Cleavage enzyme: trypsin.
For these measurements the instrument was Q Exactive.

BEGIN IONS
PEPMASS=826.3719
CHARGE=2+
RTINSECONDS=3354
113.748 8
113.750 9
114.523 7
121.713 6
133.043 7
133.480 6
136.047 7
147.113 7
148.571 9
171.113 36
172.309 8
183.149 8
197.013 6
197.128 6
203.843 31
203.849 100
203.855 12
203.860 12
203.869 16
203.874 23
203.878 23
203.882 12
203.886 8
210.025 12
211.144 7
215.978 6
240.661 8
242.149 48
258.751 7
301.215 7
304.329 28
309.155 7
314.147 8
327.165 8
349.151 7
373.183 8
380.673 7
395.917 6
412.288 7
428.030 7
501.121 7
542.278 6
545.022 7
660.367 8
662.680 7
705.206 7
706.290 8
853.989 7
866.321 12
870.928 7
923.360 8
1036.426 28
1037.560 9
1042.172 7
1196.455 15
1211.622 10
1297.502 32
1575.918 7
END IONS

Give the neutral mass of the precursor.
From (m/z − 1.00728) × 2 we get 1650.729 Da.

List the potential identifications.
LGALTC(+57.02)GLC(+57.02)AC(+57.02)NEGR - 0.99

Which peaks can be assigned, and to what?
  133.04 imm C(cam)
  171.11 b2
  242.15 b3
  706.29 y6
  866.32 y7
  1036.43 y9
  1196.46 y10
  1297.50 y11

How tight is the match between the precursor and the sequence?
Error in ppm: +1.0 (calculated m/z 826.3711).

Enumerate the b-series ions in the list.
b2 and b3.